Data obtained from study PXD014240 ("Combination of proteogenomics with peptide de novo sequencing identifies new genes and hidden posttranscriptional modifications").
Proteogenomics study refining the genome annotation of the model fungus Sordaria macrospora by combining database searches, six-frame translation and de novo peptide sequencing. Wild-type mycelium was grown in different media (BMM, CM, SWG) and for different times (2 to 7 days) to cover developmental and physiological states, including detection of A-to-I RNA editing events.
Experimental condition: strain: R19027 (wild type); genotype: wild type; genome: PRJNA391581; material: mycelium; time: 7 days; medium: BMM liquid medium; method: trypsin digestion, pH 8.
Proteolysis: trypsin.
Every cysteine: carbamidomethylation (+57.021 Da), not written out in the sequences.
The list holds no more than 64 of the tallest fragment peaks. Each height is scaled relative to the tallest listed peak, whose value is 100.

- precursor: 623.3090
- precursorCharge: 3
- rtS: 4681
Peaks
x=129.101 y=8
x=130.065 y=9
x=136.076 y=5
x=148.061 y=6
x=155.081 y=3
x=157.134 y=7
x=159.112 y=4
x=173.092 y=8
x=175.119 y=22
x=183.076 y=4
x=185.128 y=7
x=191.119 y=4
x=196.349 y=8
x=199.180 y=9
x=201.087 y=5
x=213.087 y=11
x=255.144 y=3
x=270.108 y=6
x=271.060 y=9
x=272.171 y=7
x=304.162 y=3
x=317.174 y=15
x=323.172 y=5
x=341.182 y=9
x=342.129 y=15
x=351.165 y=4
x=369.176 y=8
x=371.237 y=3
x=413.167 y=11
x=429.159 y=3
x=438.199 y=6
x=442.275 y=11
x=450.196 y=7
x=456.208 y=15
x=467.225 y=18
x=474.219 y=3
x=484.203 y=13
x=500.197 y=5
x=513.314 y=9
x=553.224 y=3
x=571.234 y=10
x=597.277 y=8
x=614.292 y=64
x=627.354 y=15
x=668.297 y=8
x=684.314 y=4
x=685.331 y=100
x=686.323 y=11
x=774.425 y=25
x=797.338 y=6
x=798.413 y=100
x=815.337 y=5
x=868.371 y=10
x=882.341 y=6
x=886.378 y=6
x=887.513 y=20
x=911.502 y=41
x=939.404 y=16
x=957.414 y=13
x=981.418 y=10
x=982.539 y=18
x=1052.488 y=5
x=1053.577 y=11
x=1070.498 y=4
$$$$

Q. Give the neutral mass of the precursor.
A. 1866.905 Da, found by subtracting 1.00728 from the m/z and multiplying the difference by 3.

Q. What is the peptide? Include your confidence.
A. EASVSPDEAAIIAFYER
Estimated confidence: 99%

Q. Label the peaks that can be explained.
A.
- y5+, 685.331
- y6+, 798.413
- y4+, 614.292
- y7+, 911.502
- y1+, 175.119
- y8+, 982.539
- y3+, 467.225
- b10-H2O+, 939.404
- int PDE, 342.129
- b5-H2O+, 456.208
- b10+, 957.414
- int PDEAA, 484.203
- int PDEA, 413.167
- y9+, 1053.577
- int PD, 213.087
- b9-H2O+, 868.371
- a2+, 173.092
- b4-H2O+, 369.176
- int AI, 185.128
- int AI-CO, 157.134
- y3-NH3+, 450.196
- b3-H2O+, 270.108
- b8-H2O+, 797.338
- b9+, 886.378
- b11-H2O+, 1052.488
- b2+, 201.087
- immonium Y, 136.076
- b8+, 815.337
- b11+, 1070.498
- b2-H2O+, 183.076
- y2+, 304.162
- b5+, 474.219
- int SPDE, 429.159